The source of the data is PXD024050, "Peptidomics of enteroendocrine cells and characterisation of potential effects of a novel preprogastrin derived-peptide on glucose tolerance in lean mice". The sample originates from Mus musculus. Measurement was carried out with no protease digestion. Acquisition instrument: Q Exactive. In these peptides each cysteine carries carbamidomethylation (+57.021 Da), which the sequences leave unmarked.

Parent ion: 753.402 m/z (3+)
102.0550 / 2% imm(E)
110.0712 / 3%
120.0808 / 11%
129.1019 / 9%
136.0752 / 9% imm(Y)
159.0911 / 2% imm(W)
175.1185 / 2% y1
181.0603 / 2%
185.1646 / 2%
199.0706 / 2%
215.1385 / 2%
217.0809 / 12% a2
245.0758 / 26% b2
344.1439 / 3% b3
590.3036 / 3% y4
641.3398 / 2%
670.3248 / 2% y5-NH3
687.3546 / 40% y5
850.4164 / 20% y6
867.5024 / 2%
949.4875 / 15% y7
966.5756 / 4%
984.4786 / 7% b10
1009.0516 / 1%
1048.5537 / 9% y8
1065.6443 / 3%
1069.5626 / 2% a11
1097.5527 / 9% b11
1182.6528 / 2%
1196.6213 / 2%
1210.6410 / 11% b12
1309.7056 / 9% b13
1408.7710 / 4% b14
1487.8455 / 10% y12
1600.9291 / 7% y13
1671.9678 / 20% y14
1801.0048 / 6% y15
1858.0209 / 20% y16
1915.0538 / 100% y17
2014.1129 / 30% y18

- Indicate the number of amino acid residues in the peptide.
  20 amino acid residues.

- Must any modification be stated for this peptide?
  No, nothing to report.

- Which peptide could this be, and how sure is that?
  DEVGGEALGRLLVVYPWTQR (99%)

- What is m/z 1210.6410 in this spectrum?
  The m/z 1210.6410 peak is b12, meaning the first 12 residues (DEVGGEALGRLL), charge 1+.

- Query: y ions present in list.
  y1, y4, y5, y6, y7, y8, y12, y13, y14, y15, y16, y17 and y18.